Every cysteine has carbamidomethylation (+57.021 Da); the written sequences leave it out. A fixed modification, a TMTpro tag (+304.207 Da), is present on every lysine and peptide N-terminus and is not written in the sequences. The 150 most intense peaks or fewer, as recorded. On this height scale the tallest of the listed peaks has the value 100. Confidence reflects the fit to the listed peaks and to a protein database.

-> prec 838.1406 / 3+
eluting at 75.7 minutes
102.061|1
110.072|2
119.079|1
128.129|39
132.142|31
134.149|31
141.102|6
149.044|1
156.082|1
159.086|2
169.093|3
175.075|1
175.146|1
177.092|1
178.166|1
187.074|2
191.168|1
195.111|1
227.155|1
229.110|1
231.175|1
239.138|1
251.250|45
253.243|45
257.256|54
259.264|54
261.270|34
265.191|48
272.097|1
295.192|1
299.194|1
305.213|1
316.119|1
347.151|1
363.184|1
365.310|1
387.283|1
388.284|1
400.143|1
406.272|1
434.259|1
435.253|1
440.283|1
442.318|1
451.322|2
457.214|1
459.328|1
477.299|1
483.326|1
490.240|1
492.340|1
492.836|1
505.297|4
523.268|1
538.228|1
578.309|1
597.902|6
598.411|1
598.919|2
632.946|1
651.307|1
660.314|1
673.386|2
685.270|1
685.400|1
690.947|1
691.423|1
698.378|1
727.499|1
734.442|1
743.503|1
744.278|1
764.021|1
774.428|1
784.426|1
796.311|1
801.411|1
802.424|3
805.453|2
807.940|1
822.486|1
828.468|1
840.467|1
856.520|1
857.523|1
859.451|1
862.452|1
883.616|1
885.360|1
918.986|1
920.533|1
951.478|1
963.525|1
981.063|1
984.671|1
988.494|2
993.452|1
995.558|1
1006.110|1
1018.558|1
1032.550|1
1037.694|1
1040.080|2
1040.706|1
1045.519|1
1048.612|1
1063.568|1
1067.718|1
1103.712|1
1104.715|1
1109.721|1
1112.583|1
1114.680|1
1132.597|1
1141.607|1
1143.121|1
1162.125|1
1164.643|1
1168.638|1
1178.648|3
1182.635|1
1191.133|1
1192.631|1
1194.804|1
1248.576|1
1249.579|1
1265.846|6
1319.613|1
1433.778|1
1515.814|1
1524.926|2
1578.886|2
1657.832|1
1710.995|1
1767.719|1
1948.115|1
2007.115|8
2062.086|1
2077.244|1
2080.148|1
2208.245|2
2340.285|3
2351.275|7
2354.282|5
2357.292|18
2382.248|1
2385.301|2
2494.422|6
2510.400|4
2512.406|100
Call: EAPAEGEGSDAPITKK (confidence 0.90)
Molecular formula: C91[13C]21H185N21[15N]6O36 | Theoretical neutral mass: 2511.4002 Da | Mass error: -0.1 ppm | Share of listed intensity explained: 37% | Order taken from the database: P3-A4, P12-I13
Annotated peaks:
ion	m/z
y1 +K	451.322
y2 +K	883.616
y2(2+)	442.318
y3 +T	984.671
y3(2+)	492.836
y5 +PI	1194.804
y5(2+)	597.902
y6 +A	1265.846
y7(2+) +D	690.947
y9 +GS	1524.926
y11 +GE	1710.995
y15(2+)	1040.080
b1 +E	434.259
b2 +A	505.297
b4 +PA	673.386
b5 +E	802.424
b6 +G	859.451
b7 +E	988.494
b8 +G	1045.519
b15	2062.086
y14-H2O(2+)	995.558
b5-H2O	784.426
a2	477.299
precursor	2512.406
whole tag	305.213
tag reporter	128.129
tag reporter	132.142
tag reporter	134.149

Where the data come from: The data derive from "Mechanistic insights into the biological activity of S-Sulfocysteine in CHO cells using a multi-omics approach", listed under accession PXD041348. The sample material stems from Cricetulus griseus. Recorded for this sample: run type: fraction series; strain: CHO-K1 GS; material: cells; extract: tryptic peptides, high pH reversed-phase fraction; fraction: fraction 2. Peptides were generated by digestion with trypsin. Instrument used: timsTOF Pro.